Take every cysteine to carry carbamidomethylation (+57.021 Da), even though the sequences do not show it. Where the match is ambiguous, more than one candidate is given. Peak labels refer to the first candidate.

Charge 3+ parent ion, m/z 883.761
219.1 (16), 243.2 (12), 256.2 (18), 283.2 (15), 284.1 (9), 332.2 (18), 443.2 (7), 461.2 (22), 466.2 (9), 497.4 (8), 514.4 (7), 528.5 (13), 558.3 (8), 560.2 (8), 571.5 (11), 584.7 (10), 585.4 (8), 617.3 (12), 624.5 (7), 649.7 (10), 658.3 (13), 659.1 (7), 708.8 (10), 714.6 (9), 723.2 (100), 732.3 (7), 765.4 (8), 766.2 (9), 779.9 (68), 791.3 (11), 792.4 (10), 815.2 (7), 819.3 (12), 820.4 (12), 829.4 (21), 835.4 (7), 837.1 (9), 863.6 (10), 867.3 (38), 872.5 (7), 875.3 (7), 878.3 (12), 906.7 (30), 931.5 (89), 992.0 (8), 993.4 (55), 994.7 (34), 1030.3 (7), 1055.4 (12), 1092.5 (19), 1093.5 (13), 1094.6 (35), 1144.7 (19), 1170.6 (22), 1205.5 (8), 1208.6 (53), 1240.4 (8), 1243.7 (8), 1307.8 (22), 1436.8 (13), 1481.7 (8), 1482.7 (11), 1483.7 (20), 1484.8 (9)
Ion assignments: 617.3 -> y5, 732.3 -> y6, 819.3 -> y7, 993.4 -> y9, 497.4 -> y9²⁺, 1092.5 -> y10, 1205.5 -> y11, 1481.7 -> y13, 992.0 -> y17²⁺, 1055.4 -> b8, 528.5 -> b8²⁺, 584.7 -> b9²⁺, 658.3 -> b10²⁺, 723.2 -> b11²⁺, 779.9 -> b12²⁺, 872.5 -> b14²⁺, 863.6 -> b14-H2O²⁺, 283.2 -> a2, 1093.5 -> y10+i
Possible sequences:
1. FYDQLNHHIFELVSSSDANERK (confidence 0.99)
Modified residues: none
Molecular formula: C117H173N33O38
Calculated monoisotopic mass: 2648.2619 Da
Intensity explained: 35%
Backbone bonds with an ion: 11 of 21
Taxon: Homo sapiens
Observed mass: 2648.261 Da
Order taken from the database: F1-L5, N6-H8, A18-K22

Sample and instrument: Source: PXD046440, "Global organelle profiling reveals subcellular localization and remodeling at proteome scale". Organisms in this study: Homo sapiens and Human coronavirus OC43. Conditions of this sample: strain: HEK293; material: cells. Cleavage enzyme: trypsin. Spectra from Orbitrap Fusion Lumos, fragmentation method HCD. Fragment masses are of low resolution, good to about 0.5 m/z.